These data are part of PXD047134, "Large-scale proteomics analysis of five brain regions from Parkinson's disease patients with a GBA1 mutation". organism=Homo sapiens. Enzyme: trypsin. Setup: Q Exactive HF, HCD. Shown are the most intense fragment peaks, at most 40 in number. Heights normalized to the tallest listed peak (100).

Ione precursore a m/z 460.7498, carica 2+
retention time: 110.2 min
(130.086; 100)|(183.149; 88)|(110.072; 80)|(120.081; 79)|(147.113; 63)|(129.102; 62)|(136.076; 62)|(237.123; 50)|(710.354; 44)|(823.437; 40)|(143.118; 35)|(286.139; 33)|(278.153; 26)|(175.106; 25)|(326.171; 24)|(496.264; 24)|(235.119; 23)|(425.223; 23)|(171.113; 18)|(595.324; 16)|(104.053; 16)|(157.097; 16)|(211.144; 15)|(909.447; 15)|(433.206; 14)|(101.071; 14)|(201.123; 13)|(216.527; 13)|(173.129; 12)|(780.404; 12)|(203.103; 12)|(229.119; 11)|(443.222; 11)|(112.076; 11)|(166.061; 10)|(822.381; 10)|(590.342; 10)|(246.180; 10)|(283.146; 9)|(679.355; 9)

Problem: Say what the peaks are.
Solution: 147.11 [y1], 278.15 [y2], 425.22 [y3], 496.26 [y4], 595.32 [y5], 710.35 [y6], 823.44 [y7], 211.14 [b2], 326.17 [b3], 129.10 [y1-H2O], 130.09 [y1-NH3], 183.15 [a2], 143.12 [VA-CO internal], 171.11 [VA internal], 201.12 [LD-CO internal], 229.12 [LD internal], 286.14 [DVA internal], 433.21 [DVAF internal], 104.05 [imm. M], 120.08 [imm. F]

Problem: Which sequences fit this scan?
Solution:
  PLDVAFMK	99%